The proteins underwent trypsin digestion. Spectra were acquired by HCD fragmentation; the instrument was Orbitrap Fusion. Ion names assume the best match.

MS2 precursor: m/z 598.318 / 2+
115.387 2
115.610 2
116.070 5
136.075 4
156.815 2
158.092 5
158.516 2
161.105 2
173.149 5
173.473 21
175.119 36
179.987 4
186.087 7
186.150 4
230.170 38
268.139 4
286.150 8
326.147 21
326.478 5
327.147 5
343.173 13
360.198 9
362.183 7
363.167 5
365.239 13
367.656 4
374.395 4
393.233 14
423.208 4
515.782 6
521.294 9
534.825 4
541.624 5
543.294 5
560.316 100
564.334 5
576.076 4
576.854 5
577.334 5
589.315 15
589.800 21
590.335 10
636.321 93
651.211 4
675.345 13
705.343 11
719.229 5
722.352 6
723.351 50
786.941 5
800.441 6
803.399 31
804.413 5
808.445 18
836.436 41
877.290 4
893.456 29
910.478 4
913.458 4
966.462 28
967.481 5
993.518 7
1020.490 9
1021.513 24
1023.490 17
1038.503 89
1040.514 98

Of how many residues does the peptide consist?
Its length is 8 residues.

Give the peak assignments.
175.12 -> y1, 360.20 -> y3, 560.32 -> y5, 675.35 -> y6, 803.40 -> y7, 393.23 -> b1, 521.29 -> b2, 636.32 -> b3, 723.35 -> b4, 836.44 -> b5, 893.46 -> b6, 1021.51 -> b7, 158.09 -> y1-NH3, 286.15 -> y2-NH3, 343.17 -> y3-NH3, 543.29 -> y5-NH3, 705.34 -> b4-H2O, 365.24 -> a1, 808.45 -> a5, 993.52 -> a7, 589.32 -> precursor-H2O^2, 589.80 -> precursor-NH3^2, 186.09 -> int. GQ, 136.08 -> immonium Y, 230.17 -> whole tag

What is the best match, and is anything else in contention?
[TMT6plex]-YQN[Deamidated]SIGQR - near certain, 99%

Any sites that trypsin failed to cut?
Zero.

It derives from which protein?
Mastigoneme-like protein (Q8LRM7), residues 1715 to 1722 (not unique: other genes encoding it, 1).

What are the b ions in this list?
b1, b2, b3, b4, b5, b6 and b7.

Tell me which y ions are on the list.
y1, y3, y5, y6 and y7.